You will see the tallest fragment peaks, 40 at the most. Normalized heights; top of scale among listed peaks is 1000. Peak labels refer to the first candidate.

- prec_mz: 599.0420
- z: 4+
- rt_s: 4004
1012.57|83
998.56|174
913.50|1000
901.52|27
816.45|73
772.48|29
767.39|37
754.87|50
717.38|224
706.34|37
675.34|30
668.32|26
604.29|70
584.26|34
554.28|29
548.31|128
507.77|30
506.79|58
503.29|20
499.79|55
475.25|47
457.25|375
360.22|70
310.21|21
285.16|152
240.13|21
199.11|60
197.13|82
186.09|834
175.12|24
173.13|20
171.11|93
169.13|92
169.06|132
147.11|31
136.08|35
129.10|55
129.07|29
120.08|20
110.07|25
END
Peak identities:
y1 175.12
y5 503.29
y7 675.34
y13²⁺ 706.34
y14²⁺ 754.87
b5 584.26
imm(H) 110.07
imm(F) 120.08
imm(Y) 136.08
Rank 1: NNHFAISTPSTEQYKGDGIASR [0.90]
Molecular formula: C102H157N31O36
Share of listed intensity explained: 6%
From protein: 2-oxoisovalerate dehydrogenase subunit alpha (DPMN_093686, A0A9D4R254)
Measured neutral mass: 2392.139 Da

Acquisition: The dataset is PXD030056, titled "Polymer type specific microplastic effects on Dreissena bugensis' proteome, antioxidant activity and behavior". The sample comes from Dreissena rostriformis bugensis. Proteins were cut into peptides with trypsin. Mass spectrometer: Q Exactive HF-X.